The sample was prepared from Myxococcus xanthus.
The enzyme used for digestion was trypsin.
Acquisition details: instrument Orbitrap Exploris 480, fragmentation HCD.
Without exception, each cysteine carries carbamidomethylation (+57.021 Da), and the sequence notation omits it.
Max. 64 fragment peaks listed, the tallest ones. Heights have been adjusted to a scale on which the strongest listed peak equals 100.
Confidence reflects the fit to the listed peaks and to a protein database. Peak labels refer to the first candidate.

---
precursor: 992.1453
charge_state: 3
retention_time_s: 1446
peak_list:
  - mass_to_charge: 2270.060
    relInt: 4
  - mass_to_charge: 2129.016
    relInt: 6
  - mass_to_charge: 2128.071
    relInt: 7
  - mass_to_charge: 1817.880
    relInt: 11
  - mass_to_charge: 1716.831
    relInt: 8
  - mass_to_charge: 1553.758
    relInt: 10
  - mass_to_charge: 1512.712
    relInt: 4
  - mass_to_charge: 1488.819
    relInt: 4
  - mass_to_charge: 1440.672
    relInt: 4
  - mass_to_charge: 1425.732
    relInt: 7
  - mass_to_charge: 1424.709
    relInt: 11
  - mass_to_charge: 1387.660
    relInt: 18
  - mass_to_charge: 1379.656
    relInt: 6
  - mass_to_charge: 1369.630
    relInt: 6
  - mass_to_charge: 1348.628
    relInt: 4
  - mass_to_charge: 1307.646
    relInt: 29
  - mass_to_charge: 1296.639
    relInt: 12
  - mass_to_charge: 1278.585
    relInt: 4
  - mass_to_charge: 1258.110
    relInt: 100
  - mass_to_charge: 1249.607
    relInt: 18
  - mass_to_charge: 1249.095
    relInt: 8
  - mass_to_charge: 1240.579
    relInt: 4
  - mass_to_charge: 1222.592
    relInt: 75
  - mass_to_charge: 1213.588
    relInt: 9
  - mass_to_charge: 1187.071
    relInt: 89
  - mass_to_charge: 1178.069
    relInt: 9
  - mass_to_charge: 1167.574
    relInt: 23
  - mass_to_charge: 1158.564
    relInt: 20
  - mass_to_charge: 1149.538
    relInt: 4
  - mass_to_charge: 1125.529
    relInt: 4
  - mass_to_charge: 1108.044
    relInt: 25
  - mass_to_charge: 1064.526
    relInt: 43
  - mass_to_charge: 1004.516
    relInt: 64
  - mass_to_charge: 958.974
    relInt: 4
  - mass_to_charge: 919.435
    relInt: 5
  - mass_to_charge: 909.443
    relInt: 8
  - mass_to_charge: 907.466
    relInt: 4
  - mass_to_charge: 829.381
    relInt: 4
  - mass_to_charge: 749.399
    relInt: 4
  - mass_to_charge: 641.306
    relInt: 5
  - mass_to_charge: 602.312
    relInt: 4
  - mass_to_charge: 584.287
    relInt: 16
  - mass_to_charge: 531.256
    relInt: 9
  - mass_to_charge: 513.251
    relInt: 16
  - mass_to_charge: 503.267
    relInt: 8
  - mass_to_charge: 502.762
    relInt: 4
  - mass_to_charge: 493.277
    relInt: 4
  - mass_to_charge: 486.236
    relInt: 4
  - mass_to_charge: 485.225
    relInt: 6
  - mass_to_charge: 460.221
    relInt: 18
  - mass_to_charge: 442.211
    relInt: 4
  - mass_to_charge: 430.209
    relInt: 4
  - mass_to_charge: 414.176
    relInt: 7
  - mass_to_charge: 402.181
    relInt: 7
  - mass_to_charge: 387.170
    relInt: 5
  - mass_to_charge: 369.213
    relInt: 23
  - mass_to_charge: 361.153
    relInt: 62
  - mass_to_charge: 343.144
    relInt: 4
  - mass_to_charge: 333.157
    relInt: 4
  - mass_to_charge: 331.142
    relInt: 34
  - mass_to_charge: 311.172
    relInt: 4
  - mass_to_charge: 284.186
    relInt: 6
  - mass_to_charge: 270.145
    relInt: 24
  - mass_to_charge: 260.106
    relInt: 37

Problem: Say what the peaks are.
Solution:
y6 749.399
y8 907.466
y9 1004.516
y9^2 502.762
y10 1167.574
y10^2 584.287
y11 1296.639
y12 1424.709
y13 1553.758
y14 1716.831
y15 1817.880
y15^2 909.443
y16^2 958.974
y18 2128.071
y18^2 1064.526
y19^2 1108.044
y20^2 1158.564
y22^2 1222.592
y23^2 1258.110
y25^2 1387.660
b3 361.153
b4 460.221
b5 531.256
b22^2 1187.071
b24^2 1307.646
y20-18^2 1149.538
y22-18^2 1213.588
y23-18^2 1249.095
y23-17^2 1249.607
b3-18 343.144
b4-18 442.211
b5-18 513.251
b7-18 641.306
b9-18 829.381
b13-18 1240.579
b22-18^2 1178.069
a3 333.157
a5 503.267
internal-VC 260.106
internal-PNV 311.172
internal-CVA 331.142
internal-CVAA 402.181
internal-VCVA 430.209

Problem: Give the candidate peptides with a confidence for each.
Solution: TVCVAAGTSPNVTYEKEYPGTFQLDAR 99%

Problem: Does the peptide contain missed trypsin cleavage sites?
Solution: The enzyme failed to cut after K16, giving a count of 1.